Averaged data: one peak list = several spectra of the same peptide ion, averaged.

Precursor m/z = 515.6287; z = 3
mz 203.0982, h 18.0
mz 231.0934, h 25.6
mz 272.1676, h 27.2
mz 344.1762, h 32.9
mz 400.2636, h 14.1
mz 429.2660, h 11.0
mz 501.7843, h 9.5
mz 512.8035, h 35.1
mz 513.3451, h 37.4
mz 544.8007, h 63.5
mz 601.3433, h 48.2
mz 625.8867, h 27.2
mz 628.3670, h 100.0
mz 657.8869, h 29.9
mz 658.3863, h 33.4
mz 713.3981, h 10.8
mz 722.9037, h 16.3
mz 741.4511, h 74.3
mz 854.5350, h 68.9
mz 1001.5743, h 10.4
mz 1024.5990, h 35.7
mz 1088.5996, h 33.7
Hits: {"TELISM[+15.9949]LLDLKPR": 0.99}
PTMs: oxidation on M6; Theoretical neutral mass: 1543.8644 Da; Residues whose order the peaks leave open: T1-E2, P12-R13
Assignments:
m/z 203.0982: a2
m/z 231.0934: b2
m/z 272.1676: y2
m/z 344.1762: b3
m/z 400.2636: y3
m/z 512.8035: y9-64^2+
m/z 513.3451: y4
m/z 544.8007: y9^2+
m/z 601.3433: y10^2+
m/z 625.8867: y11-64^2+
m/z 628.3670: y5
m/z 657.8869: y11^2+
m/z 658.3863: y11^2+ isotope
m/z 713.3981: y12-18^2+
m/z 741.4511: y6
m/z 854.5350: y7
m/z 1001.5743: y8
m/z 1024.5990: y9-64
m/z 1088.5996: y9

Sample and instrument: This sample is of Zea mays origin. MS/MS fragmentation: CID.